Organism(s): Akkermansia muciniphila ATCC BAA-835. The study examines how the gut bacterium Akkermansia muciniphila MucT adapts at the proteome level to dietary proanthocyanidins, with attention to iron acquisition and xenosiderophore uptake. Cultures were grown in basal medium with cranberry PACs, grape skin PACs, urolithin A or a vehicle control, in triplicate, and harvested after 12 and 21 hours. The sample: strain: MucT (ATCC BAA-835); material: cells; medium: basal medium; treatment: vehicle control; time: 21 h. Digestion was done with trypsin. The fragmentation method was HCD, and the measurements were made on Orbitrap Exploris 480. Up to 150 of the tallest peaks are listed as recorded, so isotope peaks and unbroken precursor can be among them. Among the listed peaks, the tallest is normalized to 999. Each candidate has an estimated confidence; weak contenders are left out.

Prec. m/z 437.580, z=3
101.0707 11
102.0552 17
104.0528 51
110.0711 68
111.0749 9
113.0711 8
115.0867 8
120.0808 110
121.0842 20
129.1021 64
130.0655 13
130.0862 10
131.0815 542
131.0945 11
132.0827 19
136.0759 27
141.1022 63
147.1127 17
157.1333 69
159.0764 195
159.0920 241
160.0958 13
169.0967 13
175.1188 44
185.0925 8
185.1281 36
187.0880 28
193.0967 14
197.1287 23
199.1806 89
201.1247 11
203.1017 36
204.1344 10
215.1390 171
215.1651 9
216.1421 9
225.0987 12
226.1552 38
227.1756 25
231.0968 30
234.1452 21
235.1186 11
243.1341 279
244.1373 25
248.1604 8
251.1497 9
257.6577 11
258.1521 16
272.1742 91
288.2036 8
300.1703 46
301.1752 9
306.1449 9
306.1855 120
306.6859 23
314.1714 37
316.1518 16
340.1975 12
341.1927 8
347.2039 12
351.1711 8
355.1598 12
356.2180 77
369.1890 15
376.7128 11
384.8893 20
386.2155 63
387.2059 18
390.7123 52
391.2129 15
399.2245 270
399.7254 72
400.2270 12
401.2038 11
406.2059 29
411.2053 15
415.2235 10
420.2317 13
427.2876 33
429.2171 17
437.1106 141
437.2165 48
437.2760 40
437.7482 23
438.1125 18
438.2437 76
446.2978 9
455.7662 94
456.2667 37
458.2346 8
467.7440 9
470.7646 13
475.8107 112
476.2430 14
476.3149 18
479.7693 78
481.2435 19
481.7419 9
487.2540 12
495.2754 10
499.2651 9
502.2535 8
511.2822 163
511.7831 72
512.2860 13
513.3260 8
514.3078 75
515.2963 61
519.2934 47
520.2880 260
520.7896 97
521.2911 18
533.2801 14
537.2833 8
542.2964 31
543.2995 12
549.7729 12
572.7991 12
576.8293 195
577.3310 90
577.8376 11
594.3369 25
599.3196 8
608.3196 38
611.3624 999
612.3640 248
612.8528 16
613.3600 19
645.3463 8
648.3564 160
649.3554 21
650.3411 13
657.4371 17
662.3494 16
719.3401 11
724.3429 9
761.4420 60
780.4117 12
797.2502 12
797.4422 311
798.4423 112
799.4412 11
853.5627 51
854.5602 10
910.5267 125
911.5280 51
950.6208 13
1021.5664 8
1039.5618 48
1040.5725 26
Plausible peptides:
- SAIEIWPKNPR	almost certain
PTMs: none; Chemical formula: C60H95N17O16; Cleavages seen: 8 of 10; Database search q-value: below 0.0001; Source protein: Tetratricopeptide repeat protein (Amuc_0965, B2UQR2); Protein positions: 445-455; Organism: Akkermansia muciniphila; Neutral mass: 1309.718 Da; Order taken from the database: S1-A2, I3-E4
Labelled peaks: 175.1188 -> y1, 272.1742 -> y2, 386.2155 -> y3, 514.3078 -> y4, 257.6577 -> y4++, 611.3624 -> y5, 306.1855 -> y5++, 797.4422 -> y6, 399.2245 -> y6++, 910.5267 -> y7, 455.7662 -> y7++, 576.8293 -> y9++, 384.8893 -> y9+++, 159.0764 -> b2, 401.2038 -> b4, 1039.5618 -> b9, 520.2880 -> b9++, 369.1890 -> y3-NH3, 594.3369 -> y5-NH3, 780.4117 -> y6-NH3, 390.7123 -> y6-NH3++, 511.2822 -> b9-H2O++, 131.0815 -> a2, 157.1333 -> int AI-CO, 185.1281 -> int AI, 215.1390 -> int IE-CO, 226.1552 -> int PK, 243.1341 -> int IE, 300.1703 -> int IW, 314.1714 -> int AIE, 340.1975 -> int PKN, 356.2180 -> int IEI, 542.2964 -> int IEIW, 102.0552 -> immonium E, 159.0920 -> immonium W, 160.0958 -> immonium W iso1, 216.1421 -> int IE-CO iso1, 244.1373 -> int IE iso1, 301.1752 -> int IW iso1, 306.6859 -> y5++ iso1, 391.2129 -> y6-NH3++ iso1, 399.7254 -> y6++ iso1, 400.2270 -> y6++ iso2, 456.2667 -> y7++ iso1, 511.7831 -> b9-H2O++ iso1, 512.2860 -> b9-H2O++ iso2, 520.7896 -> b9++ iso1, 521.2911 -> b9++ iso2, 543.2995 -> int IEIW iso1, 577.3310 -> y9++ iso1, 577.8376 -> y9++ iso2, 612.3640 -> y5 iso1, 798.4423 -> y6 iso1, 799.4412 -> y6 iso2, 911.5280 -> y7 iso1, 1040.5725 -> b9 iso1